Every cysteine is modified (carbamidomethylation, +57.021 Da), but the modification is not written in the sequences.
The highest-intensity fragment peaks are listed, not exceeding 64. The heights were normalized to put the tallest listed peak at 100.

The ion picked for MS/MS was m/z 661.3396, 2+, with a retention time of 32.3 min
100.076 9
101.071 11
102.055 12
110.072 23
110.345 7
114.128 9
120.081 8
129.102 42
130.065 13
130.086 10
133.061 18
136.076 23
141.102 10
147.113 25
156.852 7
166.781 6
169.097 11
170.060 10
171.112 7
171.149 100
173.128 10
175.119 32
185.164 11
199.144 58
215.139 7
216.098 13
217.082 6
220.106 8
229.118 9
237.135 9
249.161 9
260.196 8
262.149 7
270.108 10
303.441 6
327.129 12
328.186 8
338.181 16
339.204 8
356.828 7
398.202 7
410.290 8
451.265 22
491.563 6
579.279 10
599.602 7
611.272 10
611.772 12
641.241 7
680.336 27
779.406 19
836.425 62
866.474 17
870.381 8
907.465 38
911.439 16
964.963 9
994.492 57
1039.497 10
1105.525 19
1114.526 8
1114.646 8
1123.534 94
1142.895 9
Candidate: VVESAGVNDLYR
Estimated probability: 0.99
Mods: none
Calculated mass: 1320.6674 Da
Explained intensity: 56%
Source protein: Oligopeptide transport ATP-binding protein OppD (oppD, P9WQJ5)
Position in protein: 233-244
Species: Mycobacterium tuberculosis
Stretches of unproven order: N8-D9
Marked peaks:
a2	171.149
y10	1123.534
y7	836.425
b2	199.144
y9	994.492
y8	907.465
y1	175.119
y5	680.336
immonium Y	136.076
y3	451.265
y6	779.406
y10-H2O	1105.525
y2	338.181
internal SAG	216.098
immonium E	102.055
internal VE	229.118
b3	328.186
internal ES	217.082

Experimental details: The study covers Homo sapiens and Mycobacterium tuberculosis H37Rv. EBC lyophilised; 35 µg protein in 5% SDS, TCEP/chloroacetamide, S-Trap trypsin digestion; nanoLC C18 50 cm, 60 min gradient, Q Exactive HF-X DDA top12 HCD; Mascot search against human and M. tuberculosis H37Rv. Experimental condition: material: exhaled breath condensate; extract: total protein, trypsin digest. Cleaved with trypsin. Tandem mass spectra were obtained on Q Exactive HF-X.